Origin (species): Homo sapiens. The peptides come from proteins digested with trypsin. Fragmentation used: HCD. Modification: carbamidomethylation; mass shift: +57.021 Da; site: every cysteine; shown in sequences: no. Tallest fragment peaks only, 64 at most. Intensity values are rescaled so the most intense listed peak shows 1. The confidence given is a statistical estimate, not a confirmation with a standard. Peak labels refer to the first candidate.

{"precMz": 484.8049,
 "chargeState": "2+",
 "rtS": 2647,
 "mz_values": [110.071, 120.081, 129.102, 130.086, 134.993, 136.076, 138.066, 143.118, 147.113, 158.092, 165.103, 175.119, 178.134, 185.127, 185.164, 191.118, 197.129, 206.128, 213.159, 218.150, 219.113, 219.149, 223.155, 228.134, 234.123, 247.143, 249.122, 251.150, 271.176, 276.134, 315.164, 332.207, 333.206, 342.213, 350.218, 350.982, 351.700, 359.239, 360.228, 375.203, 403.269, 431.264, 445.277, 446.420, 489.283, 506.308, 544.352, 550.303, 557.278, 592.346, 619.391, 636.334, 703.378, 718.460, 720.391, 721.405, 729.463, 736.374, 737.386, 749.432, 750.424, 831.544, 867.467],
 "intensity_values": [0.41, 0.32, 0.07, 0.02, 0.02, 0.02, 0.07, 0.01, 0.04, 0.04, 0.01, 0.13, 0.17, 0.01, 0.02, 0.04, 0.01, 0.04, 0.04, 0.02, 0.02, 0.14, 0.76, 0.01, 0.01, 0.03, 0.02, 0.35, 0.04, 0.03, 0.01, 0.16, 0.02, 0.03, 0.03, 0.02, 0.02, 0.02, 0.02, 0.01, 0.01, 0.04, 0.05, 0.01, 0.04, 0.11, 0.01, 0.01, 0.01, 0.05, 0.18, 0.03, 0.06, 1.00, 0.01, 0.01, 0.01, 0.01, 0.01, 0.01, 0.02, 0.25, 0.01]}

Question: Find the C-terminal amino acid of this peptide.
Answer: The residue is arginine (R).

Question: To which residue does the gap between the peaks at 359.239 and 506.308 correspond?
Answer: The distance between the peaks is 147.069, which fits the residue mass of phenylalanine (F), 147.068.

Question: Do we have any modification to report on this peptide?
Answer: Modifications to report: none.

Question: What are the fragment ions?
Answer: imm. H at 110.071; imm. F at 120.081; y1-NH3 at 158.092; y1 at 175.119; AL internal at 185.127; IV-CO internal at 185.164; FA-CO internal at 191.118; IV internal at 213.159; FA internal at 219.113; a2 at 223.155; b2 at 251.150; y2-NH3 at 271.176; b3-H2O at 332.207; y3-NH3 at 342.213; b3 at 350.218; y3 at 359.239; VIF internal at 360.228; VIFA internal at 431.264; IFAL internal at 445.277; y4-NH3 at 489.283; y4 at 506.308; y5 at 619.391; y6 at 718.460; y7 at 831.544

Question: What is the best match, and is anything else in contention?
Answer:
#1 HIVIFALR, probability 0.99

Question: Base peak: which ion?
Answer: It is y6 at m/z 718.460: the last 6 residues (VIFALR), charge 1+.

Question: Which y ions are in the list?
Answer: y1, y3, y4, y5, y6 and y7.